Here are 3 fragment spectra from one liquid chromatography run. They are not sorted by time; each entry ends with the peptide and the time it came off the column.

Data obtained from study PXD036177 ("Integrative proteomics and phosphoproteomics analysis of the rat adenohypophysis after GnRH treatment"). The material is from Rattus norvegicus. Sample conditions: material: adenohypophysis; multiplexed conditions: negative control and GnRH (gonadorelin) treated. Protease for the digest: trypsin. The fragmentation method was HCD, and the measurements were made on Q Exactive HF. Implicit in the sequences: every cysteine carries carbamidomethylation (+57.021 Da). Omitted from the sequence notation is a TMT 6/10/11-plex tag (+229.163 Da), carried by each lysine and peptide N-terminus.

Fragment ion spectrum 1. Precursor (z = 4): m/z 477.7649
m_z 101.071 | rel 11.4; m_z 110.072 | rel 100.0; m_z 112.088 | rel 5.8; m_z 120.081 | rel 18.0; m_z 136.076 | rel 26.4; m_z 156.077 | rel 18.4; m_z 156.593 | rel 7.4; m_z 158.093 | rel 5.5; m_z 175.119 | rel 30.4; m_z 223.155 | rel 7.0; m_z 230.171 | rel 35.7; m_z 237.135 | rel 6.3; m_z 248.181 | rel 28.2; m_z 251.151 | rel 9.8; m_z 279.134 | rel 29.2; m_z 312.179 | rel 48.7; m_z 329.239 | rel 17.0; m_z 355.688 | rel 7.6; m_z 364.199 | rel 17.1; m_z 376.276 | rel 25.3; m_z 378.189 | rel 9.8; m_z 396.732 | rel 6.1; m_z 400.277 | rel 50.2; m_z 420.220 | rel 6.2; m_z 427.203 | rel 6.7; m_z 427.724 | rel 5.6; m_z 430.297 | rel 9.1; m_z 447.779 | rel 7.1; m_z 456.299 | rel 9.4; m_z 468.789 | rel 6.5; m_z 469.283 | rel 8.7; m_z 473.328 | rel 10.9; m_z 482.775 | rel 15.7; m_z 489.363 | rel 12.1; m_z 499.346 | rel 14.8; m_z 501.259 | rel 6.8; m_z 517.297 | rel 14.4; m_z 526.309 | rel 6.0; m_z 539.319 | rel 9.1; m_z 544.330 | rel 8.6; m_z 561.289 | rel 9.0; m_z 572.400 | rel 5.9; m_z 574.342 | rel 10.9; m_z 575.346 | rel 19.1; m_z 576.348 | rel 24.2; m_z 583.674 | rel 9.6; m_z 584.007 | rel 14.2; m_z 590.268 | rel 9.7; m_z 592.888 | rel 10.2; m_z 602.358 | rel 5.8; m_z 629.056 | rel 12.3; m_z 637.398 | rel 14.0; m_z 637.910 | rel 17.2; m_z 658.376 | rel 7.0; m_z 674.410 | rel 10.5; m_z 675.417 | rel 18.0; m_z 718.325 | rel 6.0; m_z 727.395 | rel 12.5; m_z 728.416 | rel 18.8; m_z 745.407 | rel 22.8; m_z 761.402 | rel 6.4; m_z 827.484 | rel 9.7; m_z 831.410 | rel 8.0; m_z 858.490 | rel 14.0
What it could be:
#1 VAVNDVHLLQYN[+0.9840]HR: high
What each peak is:
m_z 101.071 | rel 11.4 | assignment imm(Q); m_z 110.072 | rel 100.0 | assignment imm(H); m_z 112.088 | rel 5.8 | assignment imm(R-NH3); m_z 120.081 | rel 18.0 | assignment unassigned; m_z 136.076 | rel 26.4 | assignment imm(Y); m_z 156.077 | rel 18.4 | assignment unassigned; m_z 156.593 | rel 7.4 | assignment y_2++; m_z 158.093 | rel 5.5 | assignment y_1-NH3+; m_z 175.119 | rel 30.4 | assignment y_1+; m_z 223.155 | rel 7.0 | assignment unassigned; m_z 230.171 | rel 35.7 | assignment tag ion; m_z 237.135 | rel 6.3 | assignment unassigned; m_z 248.181 | rel 28.2 | assignment unassigned; m_z 251.151 | rel 9.8 | assignment unassigned; m_z 279.134 | rel 29.2 | assignment unassigned; m_z 312.179 | rel 48.7 | assignment y_2+; m_z 329.239 | rel 17.0 | assignment b_1+; m_z 355.688 | rel 7.6 | assignment unassigned; m_z 364.199 | rel 17.1 | assignment unassigned; m_z 376.276 | rel 25.3 | assignment unassigned; m_z 378.189 | rel 9.8 | assignment unassigned; m_z 396.732 | rel 6.1 | assignment unassigned; m_z 400.277 | rel 50.2 | assignment b_2+; m_z 420.220 | rel 6.2 | assignment unassigned; m_z 427.203 | rel 6.7 | assignment y_3+; m_z 427.724 | rel 5.6 | assignment unassigned; m_z 430.297 | rel 9.1 | assignment unassigned; m_z 447.779 | rel 7.1 | assignment unassigned; m_z 456.299 | rel 9.4 | assignment unassigned; m_z 468.789 | rel 6.5 | assignment unassigned; m_z 469.283 | rel 8.7 | assignment unassigned; m_z 473.328 | rel 10.9 | assignment unassigned; m_z 482.775 | rel 15.7 | assignment b_7++; m_z 489.363 | rel 12.1 | assignment unassigned; m_z 499.346 | rel 14.8 | assignment b_3+; m_z 501.259 | rel 6.8 | assignment unassigned; m_z 517.297 | rel 14.4 | assignment unassigned; m_z 526.309 | rel 6.0 | assignment unassigned; m_z 539.319 | rel 9.1 | assignment b_8++; m_z 544.330 | rel 8.6 | assignment unassigned; m_z 561.289 | rel 9.0 | assignment unassigned; m_z 572.400 | rel 5.9 | assignment unassigned; m_z 574.342 | rel 10.9 | assignment unassigned; m_z 575.346 | rel 19.1 | assignment unassigned; m_z 576.348 | rel 24.2 | assignment unassigned; m_z 583.674 | rel 9.6 | assignment unassigned; m_z 584.007 | rel 14.2 | assignment unassigned; m_z 590.268 | rel 9.7 | assignment y_4+; m_z 592.888 | rel 10.2 | assignment unassigned; m_z 602.358 | rel 5.8 | assignment unassigned; m_z 629.056 | rel 12.3 | assignment unassigned; m_z 637.398 | rel 14.0 | assignment unassigned; m_z 637.910 | rel 17.2 | assignment unassigned; m_z 658.376 | rel 7.0 | assignment unassigned; m_z 674.410 | rel 10.5 | assignment unassigned; m_z 675.417 | rel 18.0 | assignment unassigned; m_z 718.325 | rel 6.0 | assignment y_5+; m_z 727.395 | rel 12.5 | assignment unassigned; m_z 728.416 | rel 18.8 | assignment b_5+; m_z 745.407 | rel 22.8 | assignment unassigned; m_z 761.402 | rel 6.4 | assignment unassigned; m_z 827.484 | rel 9.7 | assignment b_6+; m_z 831.410 | rel 8.0 | assignment y_6+; m_z 858.490 | rel 14.0 | assignment unassigned
Elution time: 34.7 minutes

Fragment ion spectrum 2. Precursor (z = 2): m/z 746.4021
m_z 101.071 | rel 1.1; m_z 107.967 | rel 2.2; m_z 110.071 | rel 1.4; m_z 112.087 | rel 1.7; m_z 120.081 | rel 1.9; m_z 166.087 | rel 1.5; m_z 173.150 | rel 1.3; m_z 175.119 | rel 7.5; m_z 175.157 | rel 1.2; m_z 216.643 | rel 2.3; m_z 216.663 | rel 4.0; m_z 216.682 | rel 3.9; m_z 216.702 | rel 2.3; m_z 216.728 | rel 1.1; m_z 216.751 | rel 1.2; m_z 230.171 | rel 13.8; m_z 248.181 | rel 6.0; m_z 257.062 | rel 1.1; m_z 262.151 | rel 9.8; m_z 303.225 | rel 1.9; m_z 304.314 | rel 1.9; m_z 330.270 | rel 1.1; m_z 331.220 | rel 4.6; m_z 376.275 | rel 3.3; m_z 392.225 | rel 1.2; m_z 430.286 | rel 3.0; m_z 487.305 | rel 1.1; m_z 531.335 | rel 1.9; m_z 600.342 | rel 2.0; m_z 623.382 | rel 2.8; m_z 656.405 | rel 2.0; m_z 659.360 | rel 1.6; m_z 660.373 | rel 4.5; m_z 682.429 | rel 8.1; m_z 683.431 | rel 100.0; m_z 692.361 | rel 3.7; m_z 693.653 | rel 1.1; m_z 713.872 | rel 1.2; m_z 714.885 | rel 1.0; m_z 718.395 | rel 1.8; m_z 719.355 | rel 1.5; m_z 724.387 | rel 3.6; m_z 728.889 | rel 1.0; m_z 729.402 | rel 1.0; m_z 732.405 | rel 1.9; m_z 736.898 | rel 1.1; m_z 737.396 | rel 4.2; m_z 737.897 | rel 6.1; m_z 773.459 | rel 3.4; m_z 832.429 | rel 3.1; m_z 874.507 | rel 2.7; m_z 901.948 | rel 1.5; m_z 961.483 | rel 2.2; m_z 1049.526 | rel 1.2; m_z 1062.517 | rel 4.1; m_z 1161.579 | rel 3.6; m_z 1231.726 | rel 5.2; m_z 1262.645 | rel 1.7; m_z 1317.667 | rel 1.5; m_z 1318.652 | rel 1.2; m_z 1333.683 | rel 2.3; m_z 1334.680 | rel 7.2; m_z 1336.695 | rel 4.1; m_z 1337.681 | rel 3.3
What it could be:
#1 TVTELTSQNNR: high
What each peak is:
m_z 101.071 | rel 1.1 | assignment imm(Q); m_z 107.967 | rel 2.2 | assignment unassigned; m_z 110.071 | rel 1.4 | assignment unassigned; m_z 112.087 | rel 1.7 | assignment imm(R-NH3); m_z 120.081 | rel 1.9 | assignment unassigned; m_z 166.087 | rel 1.5 | assignment unassigned; m_z 173.150 | rel 1.3 | assignment unassigned; m_z 175.119 | rel 7.5 | assignment y_1+; m_z 175.157 | rel 1.2 | assignment unassigned; m_z 216.643 | rel 2.3 | assignment unassigned; m_z 216.663 | rel 4.0 | assignment unassigned; m_z 216.682 | rel 3.9 | assignment unassigned; m_z 216.702 | rel 2.3 | assignment unassigned; m_z 216.728 | rel 1.1 | assignment unassigned; m_z 216.751 | rel 1.2 | assignment unassigned; m_z 230.171 | rel 13.8 | assignment tag ion; m_z 248.181 | rel 6.0 | assignment unassigned; m_z 257.062 | rel 1.1 | assignment unassigned; m_z 262.151 | rel 9.8 | assignment unassigned; m_z 303.225 | rel 1.9 | assignment a_1+; m_z 304.314 | rel 1.9 | assignment unassigned; m_z 330.270 | rel 1.1 | assignment unassigned; m_z 331.220 | rel 4.6 | assignment b_1+; m_z 376.275 | rel 3.3 | assignment unassigned; m_z 392.225 | rel 1.2 | assignment unassigned; m_z 430.286 | rel 3.0 | assignment b_2+; m_z 487.305 | rel 1.1 | assignment unassigned; m_z 531.335 | rel 1.9 | assignment b_3+; m_z 600.342 | rel 2.0 | assignment unassigned; m_z 623.382 | rel 2.8 | assignment unassigned; m_z 656.405 | rel 2.0 | assignment unassigned; m_z 659.360 | rel 1.6 | assignment unassigned; m_z 660.373 | rel 4.5 | assignment b_4+; m_z 682.429 | rel 8.1 | assignment unassigned; m_z 683.431 | rel 100.0 | assignment unassigned; m_z 692.361 | rel 3.7 | assignment unassigned; m_z 693.653 | rel 1.1 | assignment unassigned; m_z 713.872 | rel 1.2 | assignment unassigned; m_z 714.885 | rel 1.0 | assignment unassigned; m_z 718.395 | rel 1.8 | assignment unassigned; m_z 719.355 | rel 1.5 | assignment unassigned; m_z 724.387 | rel 3.6 | assignment unassigned; m_z 728.889 | rel 1.0 | assignment unassigned; m_z 729.402 | rel 1.0 | assignment unassigned; m_z 732.405 | rel 1.9 | assignment unassigned; m_z 736.898 | rel 1.1 | assignment unassigned; m_z 737.396 | rel 4.2 | assignment precursor-H2O++; m_z 737.897 | rel 6.1 | assignment precursor-NH3++; m_z 773.459 | rel 3.4 | assignment b_5+; m_z 832.429 | rel 3.1 | assignment y_7+; m_z 874.507 | rel 2.7 | assignment b_6+; m_z 901.948 | rel 1.5 | assignment unassigned; m_z 961.483 | rel 2.2 | assignment y_8+; m_z 1049.526 | rel 1.2 | assignment unassigned; m_z 1062.517 | rel 4.1 | assignment y_9+; m_z 1161.579 | rel 3.6 | assignment y_10+; m_z 1231.726 | rel 5.2 | assignment unassigned; m_z 1262.645 | rel 1.7 | assignment unassigned; m_z 1317.667 | rel 1.5 | assignment b_10+; m_z 1318.652 | rel 1.2 | assignment unassigned; m_z 1333.683 | rel 2.3 | assignment unassigned; m_z 1334.680 | rel 7.2 | assignment unassigned; m_z 1336.695 | rel 4.1 | assignment unassigned; m_z 1337.681 | rel 3.3 | assignment unassigned
Elution time: 22.1 minutes

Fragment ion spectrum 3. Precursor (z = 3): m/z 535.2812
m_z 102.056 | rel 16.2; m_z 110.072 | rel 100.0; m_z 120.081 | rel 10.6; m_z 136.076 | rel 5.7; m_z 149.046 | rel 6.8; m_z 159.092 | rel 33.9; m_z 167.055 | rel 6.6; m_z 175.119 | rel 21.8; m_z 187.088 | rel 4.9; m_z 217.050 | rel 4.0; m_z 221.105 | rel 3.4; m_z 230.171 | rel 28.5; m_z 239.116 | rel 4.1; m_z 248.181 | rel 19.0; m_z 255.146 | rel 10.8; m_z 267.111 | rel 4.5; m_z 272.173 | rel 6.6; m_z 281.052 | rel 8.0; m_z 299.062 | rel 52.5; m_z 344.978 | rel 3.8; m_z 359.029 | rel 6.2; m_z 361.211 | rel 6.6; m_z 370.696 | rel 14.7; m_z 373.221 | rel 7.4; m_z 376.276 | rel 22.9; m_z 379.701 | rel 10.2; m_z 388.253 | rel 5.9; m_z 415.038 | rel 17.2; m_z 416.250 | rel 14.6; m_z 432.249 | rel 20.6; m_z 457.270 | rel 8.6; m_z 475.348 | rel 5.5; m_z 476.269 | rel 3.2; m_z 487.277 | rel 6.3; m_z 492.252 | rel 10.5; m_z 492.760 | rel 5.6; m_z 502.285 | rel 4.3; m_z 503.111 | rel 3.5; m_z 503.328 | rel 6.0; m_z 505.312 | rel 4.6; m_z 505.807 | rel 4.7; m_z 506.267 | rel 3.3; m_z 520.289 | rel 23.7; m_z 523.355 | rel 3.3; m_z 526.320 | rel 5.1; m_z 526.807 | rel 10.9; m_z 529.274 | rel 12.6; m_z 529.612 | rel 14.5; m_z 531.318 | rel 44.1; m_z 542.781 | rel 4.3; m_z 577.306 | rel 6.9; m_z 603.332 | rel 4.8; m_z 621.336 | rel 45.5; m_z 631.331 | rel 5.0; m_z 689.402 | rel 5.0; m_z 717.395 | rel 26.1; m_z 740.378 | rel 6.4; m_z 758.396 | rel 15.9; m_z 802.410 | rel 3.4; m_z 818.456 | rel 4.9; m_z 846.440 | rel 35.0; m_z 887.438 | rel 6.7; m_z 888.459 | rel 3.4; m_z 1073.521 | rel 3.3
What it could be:
#1 MAVWEHTFTPR: high
What each peak is:
m_z 102.056 | rel 16.2 | assignment imm(E); m_z 110.072 | rel 100.0 | assignment imm(H); m_z 120.081 | rel 10.6 | assignment imm(F); m_z 136.076 | rel 5.7 | assignment unassigned; m_z 149.046 | rel 6.8 | assignment unassigned; m_z 159.092 | rel 33.9 | assignment imm(W); m_z 167.055 | rel 6.6 | assignment unassigned; m_z 175.119 | rel 21.8 | assignment y_1+; m_z 187.088 | rel 4.9 | assignment unassigned; m_z 217.050 | rel 4.0 | assignment unassigned; m_z 221.105 | rel 3.4 | assignment int HT-H2O; m_z 230.171 | rel 28.5 | assignment tag ion; m_z 239.116 | rel 4.1 | assignment int HT; m_z 248.181 | rel 19.0 | assignment unassigned; m_z 255.146 | rel 10.8 | assignment y_2-NH3+; m_z 267.111 | rel 4.5 | assignment int EH; m_z 272.173 | rel 6.6 | assignment y_2+; m_z 281.052 | rel 8.0 | assignment unassigned; m_z 299.062 | rel 52.5 | assignment unassigned; m_z 344.978 | rel 3.8 | assignment unassigned; m_z 359.029 | rel 6.2 | assignment unassigned; m_z 361.211 | rel 6.6 | assignment b_1+; m_z 370.696 | rel 14.7 | assignment y_6-H2O++; m_z 373.221 | rel 7.4 | assignment y_3+; m_z 376.276 | rel 22.9 | assignment unassigned; m_z 379.701 | rel 10.2 | assignment y_6++; m_z 388.253 | rel 5.9 | assignment unassigned; m_z 415.038 | rel 17.2 | assignment unassigned; m_z 416.250 | rel 14.6 | assignment unassigned; m_z 432.249 | rel 20.6 | assignment b_2+; m_z 457.270 | rel 8.6 | assignment unassigned; m_z 475.348 | rel 5.5 | assignment unassigned; m_z 476.269 | rel 3.2 | assignment unassigned; m_z 487.277 | rel 6.3 | assignment unassigned; m_z 492.252 | rel 10.5 | assignment b_6++; m_z 492.760 | rel 5.6 | assignment unassigned; m_z 502.285 | rel 4.3 | assignment unassigned; m_z 503.111 | rel 3.5 | assignment unassigned; m_z 503.328 | rel 6.0 | assignment unassigned; m_z 505.312 | rel 4.6 | assignment unassigned; m_z 505.807 | rel 4.7 | assignment unassigned; m_z 506.267 | rel 3.3 | assignment unassigned; m_z 520.289 | rel 23.7 | assignment y_4+; m_z 523.355 | rel 3.3 | assignment unassigned; m_z 526.320 | rel 5.1 | assignment unassigned; m_z 526.807 | rel 10.9 | assignment unassigned; m_z 529.274 | rel 12.6 | assignment precursor-H2O+++; m_z 529.612 | rel 14.5 | assignment precursor-H2O+++ M+1; m_z 531.318 | rel 44.1 | assignment b_3+; m_z 542.781 | rel 4.3 | assignment b_7++; m_z 577.306 | rel 6.9 | assignment unassigned; m_z 603.332 | rel 4.8 | assignment y_5-H2O+; m_z 621.336 | rel 45.5 | assignment y_5+; m_z 631.331 | rel 5.0 | assignment unassigned; m_z 689.402 | rel 5.0 | assignment a_4+; m_z 717.395 | rel 26.1 | assignment b_4+; m_z 740.378 | rel 6.4 | assignment y_6-H2O+; m_z 758.396 | rel 15.9 | assignment y_6+; m_z 802.410 | rel 3.4 | assignment unassigned; m_z 818.456 | rel 4.9 | assignment unassigned; m_z 846.440 | rel 35.0 | assignment b_5+; m_z 887.438 | rel 6.7 | assignment y_7+; m_z 888.459 | rel 3.4 | assignment unassigned; m_z 1073.521 | rel 3.3 | assignment y_8+
Elution time: 40.2 minutes